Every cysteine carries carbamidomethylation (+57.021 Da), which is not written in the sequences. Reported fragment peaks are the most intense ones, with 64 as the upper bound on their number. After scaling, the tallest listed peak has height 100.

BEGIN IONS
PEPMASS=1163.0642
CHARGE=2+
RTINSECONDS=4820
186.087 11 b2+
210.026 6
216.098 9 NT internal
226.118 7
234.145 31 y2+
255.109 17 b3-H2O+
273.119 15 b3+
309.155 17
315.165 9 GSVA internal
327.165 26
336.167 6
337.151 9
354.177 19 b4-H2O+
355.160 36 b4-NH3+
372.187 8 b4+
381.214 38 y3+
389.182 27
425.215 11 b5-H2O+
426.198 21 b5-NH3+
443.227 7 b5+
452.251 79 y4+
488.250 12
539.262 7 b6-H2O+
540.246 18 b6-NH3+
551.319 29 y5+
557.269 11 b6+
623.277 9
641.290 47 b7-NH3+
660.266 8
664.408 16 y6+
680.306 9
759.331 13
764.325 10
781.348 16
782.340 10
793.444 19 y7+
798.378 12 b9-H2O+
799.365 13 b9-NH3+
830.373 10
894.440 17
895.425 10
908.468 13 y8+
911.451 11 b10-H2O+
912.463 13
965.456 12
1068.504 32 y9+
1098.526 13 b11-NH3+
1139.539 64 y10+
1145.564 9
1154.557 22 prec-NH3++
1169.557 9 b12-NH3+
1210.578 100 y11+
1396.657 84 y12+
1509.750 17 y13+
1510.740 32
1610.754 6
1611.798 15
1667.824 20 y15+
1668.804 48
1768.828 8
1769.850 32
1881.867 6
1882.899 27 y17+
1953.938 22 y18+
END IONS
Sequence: QGSVANTGTLWAACDELVAFSK
Estimated confidence: almost certain
Molecular formula: C101H157N27O34S; Precursor mass error: +1.4 ppm; Share of listed intensity explained: 69%; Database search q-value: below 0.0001; Taxon: Sordaria macrospora; Order taken from the database: Q1-G2, G8-T9, S21-K22

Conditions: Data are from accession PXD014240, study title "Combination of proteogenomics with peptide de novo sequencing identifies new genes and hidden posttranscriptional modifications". In terms of species, the sample is from Sordaria macrospora. Recorded for this sample: strain: R19027 (wild type); genotype: wild type; genome: PRJNA391581; material: mycelium; time: 7 days; medium: BMM liquid medium; method: trypsin digestion, pH 8. The protease here was trypsin.